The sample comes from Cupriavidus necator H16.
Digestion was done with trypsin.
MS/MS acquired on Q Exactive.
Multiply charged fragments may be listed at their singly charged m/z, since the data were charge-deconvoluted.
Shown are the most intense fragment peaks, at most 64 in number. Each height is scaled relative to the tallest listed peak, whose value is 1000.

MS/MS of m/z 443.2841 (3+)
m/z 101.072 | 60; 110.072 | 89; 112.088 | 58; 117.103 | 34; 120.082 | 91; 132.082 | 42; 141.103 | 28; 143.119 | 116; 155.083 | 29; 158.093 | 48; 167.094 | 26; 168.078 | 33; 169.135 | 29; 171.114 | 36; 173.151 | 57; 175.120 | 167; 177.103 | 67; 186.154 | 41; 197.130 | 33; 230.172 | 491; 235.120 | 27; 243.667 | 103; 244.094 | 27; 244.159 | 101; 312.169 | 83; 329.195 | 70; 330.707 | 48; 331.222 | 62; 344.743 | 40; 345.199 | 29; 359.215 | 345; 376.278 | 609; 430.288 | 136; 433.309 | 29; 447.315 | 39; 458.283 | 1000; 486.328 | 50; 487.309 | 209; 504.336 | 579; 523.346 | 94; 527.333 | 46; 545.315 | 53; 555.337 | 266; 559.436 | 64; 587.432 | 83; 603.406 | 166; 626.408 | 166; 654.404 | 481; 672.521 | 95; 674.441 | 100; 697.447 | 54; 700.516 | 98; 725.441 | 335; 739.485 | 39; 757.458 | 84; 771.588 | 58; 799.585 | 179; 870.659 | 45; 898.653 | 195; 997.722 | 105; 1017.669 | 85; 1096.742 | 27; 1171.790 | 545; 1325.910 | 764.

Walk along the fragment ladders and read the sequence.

The precursor at m/z 443.2841 with charge 3+ has a neutral mass of 1326.830 Da.

y ladder from the C-terminus, baseline water + proton = 19.018:
y1 376.278: +357.260 = K(+229.16)
y2 504.336: +128.058 = Q
y3 603.406: +99.070 = V
y4 674.441: +71.035 = A
Last y ion to whole peptide (MH+): 653.40 = residues left unassigned

The b series goes from the N-terminus, and its starting value is a proton (1.007):
b1 359.215: +358.208 = E with the terminal +229.16
b2 458.283: +99.068 = V
b3 555.337: +97.054 = P
b4 654.404: +99.067 = V
b5 725.441: +71.037 = A
Interval from the last b ion to the full peptide (MH+ less H2O): 584.39 = residues left unassigned

For the matched peptide, [+229.1629]-EVPVAVQK[+229.1629], the calculated mass is 1326.828 Da.

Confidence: near certain, 99%
Annotation: 376.278 (y_1) | 504.336 (y_2) | 603.406 (y_3) | 674.441 (y_4) | 359.215 (b_1) | 458.283 (b_2) | 555.337 (b_3) | 654.404 (b_4) | 725.441 (b_5) | 486.328 (y_2-H2O) | 487.309 (y_2-NH3) | 244.159 (y_2-NH3^2) | 331.222 (a_1) | 430.288 (a_2) | 626.408 (a_4) | 697.447 (a_5) | 143.119 (int(VA-CO)) | 169.135 (int(VP-CO)) | 171.114 (int(VA)) | 197.130 (int(VP)) | 101.072 (immonium Q) | 230.172 (intact tag)